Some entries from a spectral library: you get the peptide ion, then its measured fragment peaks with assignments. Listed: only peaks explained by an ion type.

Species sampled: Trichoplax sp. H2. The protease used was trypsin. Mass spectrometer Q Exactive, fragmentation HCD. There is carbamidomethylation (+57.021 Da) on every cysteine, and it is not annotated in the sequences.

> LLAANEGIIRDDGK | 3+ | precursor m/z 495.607
199.180 | 999 [a2]
629.823 | 426 [y12 2+]
204.134 | 409 [y2]
227.175 | 327 [b2]
558.785 | 182 [y10 2+]
594.302 | 182 [y11 2+]
129.102 | 171 [y1-H2O]
873.475 | 159 [y8]
703.371 | 122 [y6]
319.160 | 107 [y3]
147.112 | 106 [y1]
143.081 | 103 [int. AA]
115.087 | 100 [int. AA-CO]
257.123 | 98 [int. AAN]
244.093 | 93 [int. NE]
185.128 | 79 [int. LA]
590.289 | 73 [y5]
686.358 | 72 [y13 2+]
186.123 | 66 [y2-H2O]
1002.510 | 64 [y9]
130.086 | 63 [y1-NH3]
157.133 | 61 [int. LA-CO]
1116.551 | 54 [y10]
226.082 | 51 [int. NE-H2O]
216.097 | 47 [int. NE-CO]
298.212 | 47 [b3]
621.310 | 38 [y12-NH3 2+]
186.087 | 38 [int. AN]
ID confidence: secure, 99%

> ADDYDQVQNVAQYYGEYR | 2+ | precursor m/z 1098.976
1049.463 | 999 [y8]
1390.629 | 767 [y11]
1262.563 | 537 [y10]
524.244 | 536 [y4]
850.371 | 455 [y6]
338.181 | 416 [y2]
687.308 | 380 [y5]
978.430 | 338 [y7]
302.097 | 328 [b3]
244.093 | 281 [int. DQ]
807.322 | 142 [b7]
1489.689 | 129 [y12]
708.251 | 119 [b6]
580.190 | 105 [b5]
1373.608 | 105 [y11-NH3]
279.097 | 85 [int. DY]
ID confidence: secure, 99%

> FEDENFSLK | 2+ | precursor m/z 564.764
120.081 | 999 [imm F]
86.097 | 789 [imm L/I]
249.122 | 310 [a2]
129.102 | 201 [y1-H2O]
147.112 | 163 [y1]
852.410 | 162 [y7]
84.081 | 157 [imm K-NH3]
130.086 | 97 [y1-NH3]
84.045 | 95 [imm E-H2O]
277.118 | 80 [b2]
102.055 | 78 [imm E]
347.229 | 70 [y3]
260.196 | 52 [y2]
ID confidence: secure, 99%

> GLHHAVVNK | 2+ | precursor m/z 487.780
129.102 | 999 [y1-H2O]
84.081 | 930 [imm K-NH3]
110.071 | 702 [imm H]
308.171 | 435 [b3]
147.112 | 344 [y1]
290.162 | 259 [b3-H2O]
615.335 | 219 [b6]
72.081 | 218 [imm V]
130.086 | 215 [y1-NH3]
530.327 | 191 [y5]
143.117 | 163 [a2]
244.129 | 123 [y2-NH3]
516.269 | 119 [b5]
402.726 | 108 [y7 2+]
261.155 | 97 [y2]
445.231 | 93 [b4]
667.383 | 83 [y6]
360.221 | 83 [y3]
334.196 | 81 [y6 2+]
86.097 | 78 [imm L/I]
714.396 | 71 [b7]
ID confidence: secure, 99%

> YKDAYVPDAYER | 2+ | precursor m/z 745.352
750.337 | 999 [y6]
1198.515 | 592 [y10]
175.119 | 412 [y1]
136.076 | 410 [imm Y]
1012.464 | 389 [y8]
407.194 | 243 [b3]
538.263 | 240 [y4]
849.411 | 229 [y7]
292.164 | 208 [b2]
1083.501 | 172 [y9]
478.230 | 149 [b4]
ID confidence: secure, 98%

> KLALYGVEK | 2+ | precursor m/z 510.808
129.102 | 999 [y1-H2O]
84.081 | 900 [imm K-NH3]
86.097 | 663 [imm L/I]
72.081 | 306 [imm V]
147.112 | 254 [y1]
779.427 | 238 [y7]
136.076 | 139 [imm Y]
130.086 | 115 [y1-NH3]
84.045 | 113 [imm E-H2O]
102.055 | 112 [imm E]
276.156 | 101 [y2]
892.506 | 99 [y8]
258.144 | 89 [y2-H2O]
101.108 | 52 [a1]
708.392 | 47 [y6]
432.246 | 44 [y4]
ID confidence: secure, 99%